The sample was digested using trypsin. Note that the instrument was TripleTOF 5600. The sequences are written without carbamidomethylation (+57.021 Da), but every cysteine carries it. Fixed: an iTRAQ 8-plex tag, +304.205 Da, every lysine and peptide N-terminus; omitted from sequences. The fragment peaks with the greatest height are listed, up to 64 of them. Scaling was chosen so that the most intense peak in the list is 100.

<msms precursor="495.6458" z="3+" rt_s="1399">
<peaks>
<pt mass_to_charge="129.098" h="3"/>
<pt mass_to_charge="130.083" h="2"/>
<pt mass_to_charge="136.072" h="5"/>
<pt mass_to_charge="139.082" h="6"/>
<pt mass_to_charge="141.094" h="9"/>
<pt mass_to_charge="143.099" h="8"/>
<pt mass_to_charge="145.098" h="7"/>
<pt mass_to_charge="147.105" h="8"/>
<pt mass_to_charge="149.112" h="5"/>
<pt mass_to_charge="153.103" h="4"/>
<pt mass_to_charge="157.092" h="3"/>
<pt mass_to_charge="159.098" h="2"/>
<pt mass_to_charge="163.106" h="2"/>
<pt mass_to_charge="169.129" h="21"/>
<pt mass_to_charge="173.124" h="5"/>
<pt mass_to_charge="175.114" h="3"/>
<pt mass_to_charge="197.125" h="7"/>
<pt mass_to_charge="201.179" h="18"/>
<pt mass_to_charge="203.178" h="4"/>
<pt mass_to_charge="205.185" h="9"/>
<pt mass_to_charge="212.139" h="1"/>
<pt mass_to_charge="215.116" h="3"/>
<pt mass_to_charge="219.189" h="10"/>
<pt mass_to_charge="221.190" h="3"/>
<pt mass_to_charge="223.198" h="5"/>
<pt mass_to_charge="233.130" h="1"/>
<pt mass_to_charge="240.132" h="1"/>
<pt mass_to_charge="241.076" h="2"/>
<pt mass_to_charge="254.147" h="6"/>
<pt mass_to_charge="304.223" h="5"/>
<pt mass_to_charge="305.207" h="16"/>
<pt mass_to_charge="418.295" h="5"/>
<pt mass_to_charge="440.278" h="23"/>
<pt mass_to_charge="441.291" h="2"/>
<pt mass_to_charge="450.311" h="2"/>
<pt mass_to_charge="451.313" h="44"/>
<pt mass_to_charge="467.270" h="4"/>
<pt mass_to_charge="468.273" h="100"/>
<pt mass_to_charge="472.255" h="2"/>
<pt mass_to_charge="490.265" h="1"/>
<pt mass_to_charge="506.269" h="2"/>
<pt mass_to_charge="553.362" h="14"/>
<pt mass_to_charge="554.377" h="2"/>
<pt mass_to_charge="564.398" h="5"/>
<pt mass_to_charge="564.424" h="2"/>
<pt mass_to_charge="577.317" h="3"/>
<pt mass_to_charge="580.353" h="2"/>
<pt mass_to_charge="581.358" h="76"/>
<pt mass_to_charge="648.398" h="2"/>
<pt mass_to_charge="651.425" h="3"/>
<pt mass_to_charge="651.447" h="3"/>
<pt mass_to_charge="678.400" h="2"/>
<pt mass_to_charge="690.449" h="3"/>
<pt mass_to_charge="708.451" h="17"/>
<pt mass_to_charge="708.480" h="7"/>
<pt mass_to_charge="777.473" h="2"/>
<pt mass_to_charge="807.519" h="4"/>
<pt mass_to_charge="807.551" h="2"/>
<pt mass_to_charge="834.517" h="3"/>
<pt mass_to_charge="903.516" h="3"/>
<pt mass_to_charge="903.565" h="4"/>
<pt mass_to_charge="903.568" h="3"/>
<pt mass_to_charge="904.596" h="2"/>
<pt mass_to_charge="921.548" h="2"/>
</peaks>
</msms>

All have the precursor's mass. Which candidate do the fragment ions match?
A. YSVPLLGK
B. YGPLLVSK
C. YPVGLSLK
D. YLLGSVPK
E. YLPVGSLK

Answer: E, YLPVGSLK. Matched b and y ions by option: 2 for A, 2 for B, 6 for C, 3 for D and 10 for E.

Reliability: 99%
Annotation: 136.072 [Imm-Y] | 197.125 [int. PV] | 254.147 [int. PVG] | 440.278 [a1] | 451.313 [y1] | 468.273 [b1] | 553.362 [a2] | 564.398 [y2] | 581.358 [b2] | 651.425 [y3] | 678.400 [b3] | 690.449 [y4-H2O] | 708.451 [y4] | 777.473 [b4] | 807.519 [y5] | 903.516 [b6-H2O] | 921.548 [b6]